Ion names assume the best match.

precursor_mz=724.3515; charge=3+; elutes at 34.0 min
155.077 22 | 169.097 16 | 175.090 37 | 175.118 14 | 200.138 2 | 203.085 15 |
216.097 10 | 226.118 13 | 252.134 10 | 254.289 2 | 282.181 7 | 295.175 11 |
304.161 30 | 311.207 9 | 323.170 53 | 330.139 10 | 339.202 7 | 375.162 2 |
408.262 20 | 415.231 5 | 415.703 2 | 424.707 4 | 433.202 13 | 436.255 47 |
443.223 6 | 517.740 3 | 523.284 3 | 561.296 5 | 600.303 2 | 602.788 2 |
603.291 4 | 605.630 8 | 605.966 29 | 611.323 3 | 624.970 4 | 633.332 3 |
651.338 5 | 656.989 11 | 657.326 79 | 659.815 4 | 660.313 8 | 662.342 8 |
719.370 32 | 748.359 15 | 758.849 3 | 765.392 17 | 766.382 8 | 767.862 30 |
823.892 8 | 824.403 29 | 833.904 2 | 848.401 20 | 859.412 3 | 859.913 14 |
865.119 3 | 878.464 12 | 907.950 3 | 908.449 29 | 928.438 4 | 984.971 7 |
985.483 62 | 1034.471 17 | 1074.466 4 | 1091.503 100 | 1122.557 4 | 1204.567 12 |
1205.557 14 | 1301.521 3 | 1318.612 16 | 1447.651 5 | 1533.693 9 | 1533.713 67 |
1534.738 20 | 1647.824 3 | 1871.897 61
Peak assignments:
ion	m/z
y1 +R	175.118
y2 +E	304.161
y3 +E	433.202
y4 +K	561.296
y5 +T	662.342
y6 +G	719.370
y7 +E	848.401
y7++	424.707
y9 +GE	1034.471
y9++	517.740
y10 +G	1091.503
y11 +I	1204.567
y11++	602.788
y12 +N	1318.612
y12++	659.815
y14 +SQ	1533.713
y15++ +I	823.892
y16++ +A	859.412
y17++ +P	907.950
y18 +G	1871.897
y19++ +P	984.971
y19+++	656.989
b2 +AM	203.085
y7-H2O++	415.703
y10-NH3	1074.466
y14-NH3++	758.849
a2	175.090
PA internal	169.097
SQ internal	216.097
GPA internal	226.118
PGP internal	252.134
PAI internal	282.181
PGPA internal	323.170
SQN internal	330.139
GPAI internal	339.202
PGPAI internal	436.255
ISQN internal	443.223
PGPAIS internal	523.284
ID: AMPGPAISQNIGGEEGTKEER
Confidence: very strong, 99%
Lower-ranked matches: nothing close
Formula: C89H147N27O34S
Theoretical neutral mass: 2170.0324 Da
Mass error: +0.1 ppm
Intensity explained: 58%
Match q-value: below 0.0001
Protein match: Conidiation-specific protein 6 (SMACR_05208, A0A8S8ZSI3)
Position in protein: 48-68
Residues the ladder does not order: A1-M2, S8-Q9, G13-E14

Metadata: The sample was sourced from Sordaria macrospora. Recorded for this sample: strain: R19027 (wild type); genotype: wild type; genome: PRJNA391581; material: mycelium; time: 7 days; medium: BMM liquid medium; method: trypsin digestion, pH 8. The enzyme used for digestion was trypsin.